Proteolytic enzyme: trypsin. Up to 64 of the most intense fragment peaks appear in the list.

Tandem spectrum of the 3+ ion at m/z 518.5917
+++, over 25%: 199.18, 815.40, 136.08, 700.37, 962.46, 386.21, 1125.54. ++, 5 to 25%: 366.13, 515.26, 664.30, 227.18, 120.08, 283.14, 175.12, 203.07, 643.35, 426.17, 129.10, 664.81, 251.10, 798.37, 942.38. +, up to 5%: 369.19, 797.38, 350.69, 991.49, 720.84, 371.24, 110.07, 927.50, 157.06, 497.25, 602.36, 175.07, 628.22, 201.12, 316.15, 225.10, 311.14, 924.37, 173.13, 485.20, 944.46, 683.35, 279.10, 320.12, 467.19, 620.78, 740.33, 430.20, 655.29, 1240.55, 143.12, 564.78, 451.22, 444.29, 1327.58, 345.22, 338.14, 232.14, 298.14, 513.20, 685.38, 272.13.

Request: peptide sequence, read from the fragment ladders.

Precursor: m/z 518.5917; charge: 3+; neutral mass: 1552.753 Da.

y ions in order from the C-terminus, measured from water plus a proton (19.018):
y1 175.12: +156.10 = R
y3 386.21: +211.09 = possibly N + P (order not shown)
y4 515.26: +129.05 = E
y5 643.35: +128.09 = K
y6 700.37: +57.02 = G
y7 815.40: +115.03 = perhaps D
y8 962.46: +147.06 = F
y9 1125.54: +163.08 = Y
y10 1240.55: +115.01 = D
y11 1327.58: +87.03 = S
Subtract the last y ion from the whole peptide (MH+): 226.18 = perhaps L/I + L/I

So far the sequence reads {226.18}SDYF{115.03}GKE{211.09}R, with masses in place of the unread parts.

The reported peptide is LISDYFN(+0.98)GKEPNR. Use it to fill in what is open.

226.18: LI, 226.168 by calculation
115.03: N(+0.98), 115.027 by calculation
211.09: PN, 211.096 by calculation
Calculated mass 1552.752 Da; observed 1552.753 Da.

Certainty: confident
Fragment matches:
imm(F) 120.08
imm(Y) 136.08
internal-IS-CO 173.13
internal-SD-CO 175.07
y1 175.12
a2 199.18
internal-IS 201.12
internal-SD 203.07
b2 227.18
internal-DY-CO 251.10
y2-NH3 272.13
internal-DY 279.10
internal-YF-CO 283.14
internal-ISD-H2O 298.14
internal-YF 311.14
internal-ISD 316.15
internal-FN(+0.98)G 320.12
y6 2+ 350.69
internal-SDY 366.13
y3-NH3 369.19
y3 386.21
internal-DYF 426.17
y4-H2O 497.25
internal-SDYF 513.20
y4 515.26
y10 2+ 620.78
y5 643.35
y11-H2O 2+ 655.29
y11 2+ 664.30
y6-NH3 683.35
y6 700.37
y12 2+ 720.84
y7-H2O 797.38
y7-NH3 798.37
y7 815.40
y8-H2O 944.46
y8 962.46
y9 1125.54
y10 1240.55
y11 1327.58